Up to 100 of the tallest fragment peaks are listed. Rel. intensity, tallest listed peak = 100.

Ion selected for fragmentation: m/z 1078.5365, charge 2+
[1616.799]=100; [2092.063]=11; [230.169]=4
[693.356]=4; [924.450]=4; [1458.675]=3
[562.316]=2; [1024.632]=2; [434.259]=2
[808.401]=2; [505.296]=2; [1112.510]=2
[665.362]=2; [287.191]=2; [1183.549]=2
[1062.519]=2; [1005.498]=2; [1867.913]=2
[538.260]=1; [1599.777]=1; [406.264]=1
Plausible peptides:
  (+229.16)-GWVNQM(+15.99)ESETGQTSK(+229.16) 60%
Neutral mass: 2155.058 Da
Explained peaks:
m/z 230.169: intact tag
m/z 287.191: b1

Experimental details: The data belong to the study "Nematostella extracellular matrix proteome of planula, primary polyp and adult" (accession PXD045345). Sample species: Nematostella vectensis. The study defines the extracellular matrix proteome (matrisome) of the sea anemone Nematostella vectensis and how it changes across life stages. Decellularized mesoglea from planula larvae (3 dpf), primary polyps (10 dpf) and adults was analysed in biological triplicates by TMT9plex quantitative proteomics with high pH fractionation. Conditions of this sample: material: decellularized mesoglea (extracellular matrix). Digestion protease: trypsin. Acquired on Q Exactive.